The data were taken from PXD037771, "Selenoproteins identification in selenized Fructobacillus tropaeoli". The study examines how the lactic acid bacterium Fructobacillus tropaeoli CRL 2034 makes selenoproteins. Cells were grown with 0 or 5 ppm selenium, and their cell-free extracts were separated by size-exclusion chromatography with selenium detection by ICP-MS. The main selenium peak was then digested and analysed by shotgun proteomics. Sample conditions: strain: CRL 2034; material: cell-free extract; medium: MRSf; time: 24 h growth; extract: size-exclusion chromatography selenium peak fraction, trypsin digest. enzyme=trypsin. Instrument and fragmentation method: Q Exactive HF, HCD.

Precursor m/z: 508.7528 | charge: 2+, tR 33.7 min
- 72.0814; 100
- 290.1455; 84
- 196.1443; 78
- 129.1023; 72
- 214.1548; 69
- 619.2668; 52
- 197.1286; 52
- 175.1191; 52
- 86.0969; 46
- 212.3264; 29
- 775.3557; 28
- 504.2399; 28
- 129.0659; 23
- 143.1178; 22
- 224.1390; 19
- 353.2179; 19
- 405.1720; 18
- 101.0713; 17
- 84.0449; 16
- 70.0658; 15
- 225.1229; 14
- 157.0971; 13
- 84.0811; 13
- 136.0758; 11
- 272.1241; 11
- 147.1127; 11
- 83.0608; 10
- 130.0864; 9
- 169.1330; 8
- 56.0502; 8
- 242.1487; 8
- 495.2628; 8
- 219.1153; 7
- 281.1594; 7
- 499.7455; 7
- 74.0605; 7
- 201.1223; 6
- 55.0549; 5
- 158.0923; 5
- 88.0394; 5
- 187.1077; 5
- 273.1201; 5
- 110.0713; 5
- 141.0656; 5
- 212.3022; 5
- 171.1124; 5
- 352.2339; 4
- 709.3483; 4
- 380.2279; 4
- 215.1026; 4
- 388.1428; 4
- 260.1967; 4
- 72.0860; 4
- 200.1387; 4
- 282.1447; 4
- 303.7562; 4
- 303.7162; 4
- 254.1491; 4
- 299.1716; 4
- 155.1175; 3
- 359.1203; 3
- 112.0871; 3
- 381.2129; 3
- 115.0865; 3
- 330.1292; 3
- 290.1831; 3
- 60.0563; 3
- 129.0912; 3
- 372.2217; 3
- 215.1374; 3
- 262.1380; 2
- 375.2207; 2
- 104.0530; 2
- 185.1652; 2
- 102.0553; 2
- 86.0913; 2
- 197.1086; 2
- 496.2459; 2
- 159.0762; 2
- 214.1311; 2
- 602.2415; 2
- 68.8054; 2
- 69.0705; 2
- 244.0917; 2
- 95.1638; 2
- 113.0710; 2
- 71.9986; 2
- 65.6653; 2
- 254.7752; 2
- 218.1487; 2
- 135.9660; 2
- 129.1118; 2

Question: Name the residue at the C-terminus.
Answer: Arginine, written R.

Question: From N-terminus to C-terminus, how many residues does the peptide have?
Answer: 9 residues long.

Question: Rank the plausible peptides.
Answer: QIGVDVDDR (confidence 99%)

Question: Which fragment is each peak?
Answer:
ion	m/z
Imm-V	72.0814
Imm-Q-NH3	84.0449
Imm-L/I	86.0969
Imm-D	88.0394
a1	101.0713
Imm-R-NH3	112.0871
internal GV-CO	129.1023
Imm-R	129.1118
internal IG-CO	143.1178
internal GV	157.0971
y1-NH3	158.0923
internal IG	171.1124
y1	175.1191
internal VD-CO	187.1077
a2	214.1548
internal VD	215.1026
b2-H2O	224.1390
b2-NH3	225.1229
b2	242.1487
internal GVD	272.1241
y2-NH3	273.1201
b3-H2O	281.1594
b3-NH3	282.1447
y2	290.1455
b3	299.1716
internal DVD	330.1292
b4-H2O	380.2279
b4-NH3	381.2129
y3-NH3	388.1428
y3	405.1720
precursor-H2O++	499.7455
y4	504.2399
y5-NH3	602.2415
y5	619.2668
b7-H2O	709.3483
y7	775.3557

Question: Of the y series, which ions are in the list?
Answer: y1, y2, y3, y4, y5 and y7.

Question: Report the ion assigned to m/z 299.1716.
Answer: The peak at m/z 299.1716 comes from b3, that is, the first 3 residues (QIG), charge 1+.

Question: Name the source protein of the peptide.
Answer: Lipid II isoglutaminyl synthase (glutamine-hydrolyzing) subunit GatD (gatD, A0ABM9MTZ4), residues 34 to 42.

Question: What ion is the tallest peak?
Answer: The peak at m/z 72.0814 is the ion Imm-V, which here means the immonium ion of valine.